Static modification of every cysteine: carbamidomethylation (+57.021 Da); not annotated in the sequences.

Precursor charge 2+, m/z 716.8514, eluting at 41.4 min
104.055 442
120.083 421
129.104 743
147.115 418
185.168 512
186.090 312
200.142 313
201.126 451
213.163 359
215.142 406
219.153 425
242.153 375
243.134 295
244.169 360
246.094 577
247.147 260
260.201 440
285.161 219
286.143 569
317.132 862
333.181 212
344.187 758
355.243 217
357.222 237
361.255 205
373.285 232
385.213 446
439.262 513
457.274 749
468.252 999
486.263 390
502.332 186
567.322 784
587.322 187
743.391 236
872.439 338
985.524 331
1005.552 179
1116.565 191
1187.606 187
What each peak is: 147.115 y1+ +K; 244.169 y2+ +P; 743.391 y6+; 872.439 y7+ +E; 985.524 y8+ +L; 1116.565 y9+ +M; 1187.606 y10+ +A; 246.094 b2+ +MN; 317.132 b3+ +A; 129.104 y1-H2O+; 104.055 imm M; 120.083 imm F
Proposed sequence: MNAMLESFHQPK 99%
Chemical formula: C62H97N17O18S2
Calculated monoisotopic mass: 1431.6639 Da
Precursor mass error: +17.0 ppm

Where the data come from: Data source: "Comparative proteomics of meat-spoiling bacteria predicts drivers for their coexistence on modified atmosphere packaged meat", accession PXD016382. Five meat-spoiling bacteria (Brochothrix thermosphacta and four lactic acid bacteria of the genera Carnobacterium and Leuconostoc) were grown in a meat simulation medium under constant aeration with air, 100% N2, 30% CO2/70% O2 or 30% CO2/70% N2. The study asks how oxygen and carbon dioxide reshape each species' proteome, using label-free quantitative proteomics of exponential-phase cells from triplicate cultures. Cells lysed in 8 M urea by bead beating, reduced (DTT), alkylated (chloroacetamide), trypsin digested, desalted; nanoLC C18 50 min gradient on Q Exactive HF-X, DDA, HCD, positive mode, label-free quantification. Sample details: material: bacterial cells; medium: meat simulation medium; time: exponential growth phase. Protease: trypsin. Note that the data were acquired on Q Exactive HF-X with HCD fragmentation.